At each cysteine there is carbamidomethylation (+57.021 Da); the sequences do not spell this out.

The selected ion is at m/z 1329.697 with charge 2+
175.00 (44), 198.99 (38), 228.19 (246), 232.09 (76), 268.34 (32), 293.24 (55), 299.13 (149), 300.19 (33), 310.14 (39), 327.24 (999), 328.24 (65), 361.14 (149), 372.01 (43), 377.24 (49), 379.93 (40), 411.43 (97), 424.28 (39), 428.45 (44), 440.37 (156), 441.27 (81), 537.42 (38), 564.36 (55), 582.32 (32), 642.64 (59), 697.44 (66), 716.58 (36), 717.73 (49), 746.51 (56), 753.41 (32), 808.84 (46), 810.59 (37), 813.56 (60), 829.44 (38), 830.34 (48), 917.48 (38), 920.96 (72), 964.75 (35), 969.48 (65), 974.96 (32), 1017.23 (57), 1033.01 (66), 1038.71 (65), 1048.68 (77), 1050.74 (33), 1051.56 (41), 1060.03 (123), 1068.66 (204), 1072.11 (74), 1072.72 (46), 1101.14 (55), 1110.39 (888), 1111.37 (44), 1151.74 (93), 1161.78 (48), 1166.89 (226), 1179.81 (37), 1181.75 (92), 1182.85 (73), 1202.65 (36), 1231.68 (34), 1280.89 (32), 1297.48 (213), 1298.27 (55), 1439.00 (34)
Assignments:
b3: 327.24
y24 2+: 1110.39
b2: 228.19
y25 2+: 1166.89
y11: 1068.66
b4: 440.37
y3: 361.14
y12: 1181.75
b11: 1048.68
y2: 232.09
y12 isotope: 1182.85
y8: 813.56
y11-NH3: 1051.56
b5: 537.42
b13-H2O: 1202.65
Interpretation: NLVIPTGPQGATAAADLPGTGNPAIEGR [0.99]
Modifications: none | Chemical formula: C114H188N34O39 | Calculated mass: 2657.3773 Da | Explained intensity: 55% | Bond coverage: 10 of 27 | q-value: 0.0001 | Neutral mass: 2657.379 Da | Order not shown by the fragments: N1-L2, T6-A11, T12-D16, P18-T20, G21-I25, G27-R28

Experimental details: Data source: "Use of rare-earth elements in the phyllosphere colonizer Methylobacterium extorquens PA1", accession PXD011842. The biological source of the sample is Methylorubrum extorquens PA1. Conditions of this sample: strain: PA1; material: bacterial cells. Proteolysis: trypsin. Recorded with HCD fragmentation (instrument: Orbitrap Fusion). Low-resolution MS/MS; allow 0.5 m/z on fragment masses.